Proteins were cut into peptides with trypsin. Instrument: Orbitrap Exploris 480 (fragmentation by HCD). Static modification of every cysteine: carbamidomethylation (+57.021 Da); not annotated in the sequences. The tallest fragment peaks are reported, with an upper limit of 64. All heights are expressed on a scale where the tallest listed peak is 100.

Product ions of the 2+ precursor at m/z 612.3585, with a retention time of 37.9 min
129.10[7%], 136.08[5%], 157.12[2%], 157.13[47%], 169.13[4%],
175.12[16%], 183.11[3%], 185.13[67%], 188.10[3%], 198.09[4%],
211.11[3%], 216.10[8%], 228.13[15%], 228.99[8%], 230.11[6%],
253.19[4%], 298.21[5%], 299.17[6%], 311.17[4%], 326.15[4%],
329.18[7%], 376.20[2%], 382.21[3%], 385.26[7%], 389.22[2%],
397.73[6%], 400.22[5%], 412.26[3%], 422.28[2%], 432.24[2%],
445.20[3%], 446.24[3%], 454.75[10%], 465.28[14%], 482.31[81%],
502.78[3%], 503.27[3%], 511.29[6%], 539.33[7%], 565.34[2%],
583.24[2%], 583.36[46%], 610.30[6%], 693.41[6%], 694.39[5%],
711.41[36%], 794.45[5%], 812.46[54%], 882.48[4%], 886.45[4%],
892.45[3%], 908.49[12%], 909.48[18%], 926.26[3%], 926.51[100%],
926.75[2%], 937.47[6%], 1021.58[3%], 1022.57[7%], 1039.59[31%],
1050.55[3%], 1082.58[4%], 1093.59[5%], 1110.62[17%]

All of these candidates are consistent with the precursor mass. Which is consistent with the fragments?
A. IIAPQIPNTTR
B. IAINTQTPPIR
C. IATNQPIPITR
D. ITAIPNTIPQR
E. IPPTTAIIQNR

IAINTQTPPIR, candidate B.

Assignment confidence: secure, 99%
Marked peaks:
175.12 → y1+
385.26 → y3+
482.31 → y4+
583.36 → y5+
711.41 → y6+
812.46 → y7+
926.51 → y8+
1039.59 → y9+
1110.62 → y10+
185.13 → b2+
298.21 → b3+
412.26 → b4+
465.28 → y4-NH3+
565.34 → y5-H2O+
693.41 → y6-H2O+
694.39 → y6-NH3+
794.45 → y7-H2O+
397.73 → y7-H2O++
908.49 → y8-H2O+
909.48 → y8-NH3+
454.75 → y8-H2O++
1021.58 → y9-H2O+
1022.57 → y9-NH3+
511.29 → y9-H2O++
1093.59 → y10-NH3+
157.13 → a2+
188.10 → int(NT-CO)
198.09 → int(NT-H2O)
216.10 → int(NT)
228.13 → int(IN)
230.11 → int(TQ)
299.17 → int(AIN)
329.18 → int(INT)
400.22 → int(AINT)
445.20 → int(NTQT)